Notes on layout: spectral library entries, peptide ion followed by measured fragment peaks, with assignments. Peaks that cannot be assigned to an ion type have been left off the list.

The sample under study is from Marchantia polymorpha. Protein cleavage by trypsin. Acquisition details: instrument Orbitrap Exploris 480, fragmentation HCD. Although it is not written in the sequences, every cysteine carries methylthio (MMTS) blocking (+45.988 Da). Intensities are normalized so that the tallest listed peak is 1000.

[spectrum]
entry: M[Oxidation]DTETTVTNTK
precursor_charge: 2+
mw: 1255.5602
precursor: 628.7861
Peak m/z,height,annotation
129.1022,207,y1-H2O
130.0863,115,y1-NH3
147.1129,165,y1
188.1035,52,internal TN-CO
199.0712,491,b2-CH4SO
201.1238,68,internal TV
216.0977,109,internal TN
217.0826,56,internal DT
230.1496,79,y2-H2O
231.0970,73,internal TE
235.0745,66,a2
245.0591,142,b2-H2O
248.1602,277,y2
263.0695,1000,b2
300.1183,146,b3-CH4SO
317.1461,60,internal TNT
345.1765,82,y3-NH3
346.1058,157,b3-H2O
362.2030,367,y3
364.1169,236,b3
445.2395,91,y4-H2O
446.2246,95,y4-NH3
463.2505,891,y4
475.1480,73,b4-H2O
488.7502,126,y9-H2O^2+
493.1573,73,b4
562.3182,285,y5
596.7881,87,precursor-CH4SO^2+
645.3577,62,y6-H2O
663.3665,428,y6
746.4021,92,y7-H2O
764.4135,726,y7
875.4482,134,y8-H2O
876.4378,96,y8-NH3
893.4564,434,y8
976.4961,151,y9-H2O
977.4839,81,y9-NH3
994.5033,360,y9
1091.5217,65,y10-H2O
1109.5311,171,y10
Match confidence: almost certain, 99%

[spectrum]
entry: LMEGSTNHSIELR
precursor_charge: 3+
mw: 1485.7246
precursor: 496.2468
Peak m/z,height,annotation
175.1185,379,y1
217.1367,1000,a2
245.1311,203,b2
288.2025,627,y2
377.7130,135,y6^2+
417.2464,135,y3
476.2493,181,y8-H2O^2+
485.2590,93,y8^2+
520.2607,88,y9-NH3^2+
528.7754,253,y9^2+
530.3279,122,y4
548.2822,156,y10-H2O^2+
557.2845,461,y10^2+
612.7997,355,y11-H2O^2+
617.3613,805,y5
621.8044,367,y11^2+
687.3274,249,y12^2+
754.4171,432,y6
868.4637,297,y7
969.5063,175,y8
1113.5638,215,y10
Match confidence: almost certain, 99%

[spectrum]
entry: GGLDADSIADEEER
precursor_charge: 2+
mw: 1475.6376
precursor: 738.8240
Peak m/z,height,annotation
143.1177,51,internal GL-CO
158.0920,21,y1-NH3
159.0763,48,internal DA-CO
171.1123,48,internal GL
173.1283,22,internal SI-CO
175.1186,190,y1
183.1125,34,internal SI-H2O
187.0710,81,internal DA
200.1391,31,a3
201.1232,33,internal SI
228.1338,219,b3
229.1179,152,internal LD
256.0925,23,internal ADS-H2O
274.1024,27,internal ADS
286.1382,84,internal GLD
287.1352,21,y2-NH3
300.1548,38,internal LDA
302.0973,69,internal DAD
304.1609,171,y2
315.1653,27,a4
325.1495,48,b4-H2O
343.1603,210,b4
386.2021,82,a5
389.1293,42,internal DADS
396.1867,31,b5-H2O
414.1974,78,b5
415.1795,26,internal LDAD
433.2028,105,y3
511.2132,44,b6-H2O
529.2231,43,b6
544.2347,28,y4-H2O
562.2455,324,y4
598.2443,42,b7-H2O
616.2565,42,b7
677.2722,312,y5
731.2842,27,y6-NH3
748.3090,1000,y6
861.3930,397,y7
930.4116,31,y8-H2O
948.4249,855,y8
1045.4434,59,y9-H2O
1063.4514,846,y9
1116.4799,48,y10-H2O
1134.4891,493,y10
1231.5050,60,y11-H2O
1249.5150,492,y11
Match confidence: almost certain, 99%

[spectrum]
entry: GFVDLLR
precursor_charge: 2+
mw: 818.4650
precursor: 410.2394
Peak m/z,height,annotation
120.0806,775,imm F
158.0921,32,y1-NH3
175.1187,224,y1
177.1020,1000,a2
187.1072,25,internal VD-CO
199.1805,18,internal LL-CO
201.1229,22,internal DL-CO
205.0969,217,b2
215.1026,21,internal VD
227.1751,18,internal LL
229.1173,37,internal DL
271.1759,73,y2-NH3
288.2022,59,y2
328.1864,47,internal VDL
384.2598,29,y3-NH3
401.2862,412,y3
499.2867,30,y4-NH3
516.3130,639,y4
598.3562,19,y5-NH3
615.3812,661,y5
Match confidence: almost certain, 99%